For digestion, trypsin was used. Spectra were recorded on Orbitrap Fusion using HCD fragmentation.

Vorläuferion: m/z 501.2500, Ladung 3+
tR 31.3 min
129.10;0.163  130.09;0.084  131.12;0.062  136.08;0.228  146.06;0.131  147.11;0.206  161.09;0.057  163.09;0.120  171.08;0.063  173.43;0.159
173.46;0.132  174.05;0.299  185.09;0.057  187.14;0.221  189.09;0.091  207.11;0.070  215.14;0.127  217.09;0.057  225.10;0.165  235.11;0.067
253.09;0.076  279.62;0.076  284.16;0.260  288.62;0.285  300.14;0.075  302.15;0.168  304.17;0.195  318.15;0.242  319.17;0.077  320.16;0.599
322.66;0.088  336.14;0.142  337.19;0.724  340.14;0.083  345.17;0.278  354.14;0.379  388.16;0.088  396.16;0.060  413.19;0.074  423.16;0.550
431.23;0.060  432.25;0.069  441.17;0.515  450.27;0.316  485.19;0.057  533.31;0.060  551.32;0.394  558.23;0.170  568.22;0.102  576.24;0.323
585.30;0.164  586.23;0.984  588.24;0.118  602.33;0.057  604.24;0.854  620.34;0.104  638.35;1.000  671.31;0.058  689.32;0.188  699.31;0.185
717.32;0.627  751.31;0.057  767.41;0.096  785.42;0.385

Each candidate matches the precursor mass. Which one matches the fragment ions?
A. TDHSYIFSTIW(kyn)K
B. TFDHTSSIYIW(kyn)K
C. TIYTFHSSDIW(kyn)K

(A)

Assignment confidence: probable, 90%
Assigned peaks:
129.10,y1-H2O+
130.09,y1-NH3+
136.08,immonium Y
147.11,y1+
187.14,internal TI-CO
189.09,a2+
207.11,internal FS-CO
215.14,internal TI
225.10,internal HS
235.11,internal FS
253.09,internal DH
304.17,internal IW(kyn)
319.17,y2-H2O+
320.16,y2-NH3+
337.19,y2+
354.14,b3+
388.16,internal HSY
423.16,b4-H2O+
441.17,b4+
450.27,y3+
533.31,y4-H2O+
551.32,y4+
576.24,a5+
586.23,b5-H2O+
604.24,b5+
620.34,y5-H2O+
638.35,y5+
689.32,a6+
699.31,b6-H2O+
717.32,b6+
767.41,y6-H2O+
785.42,y6+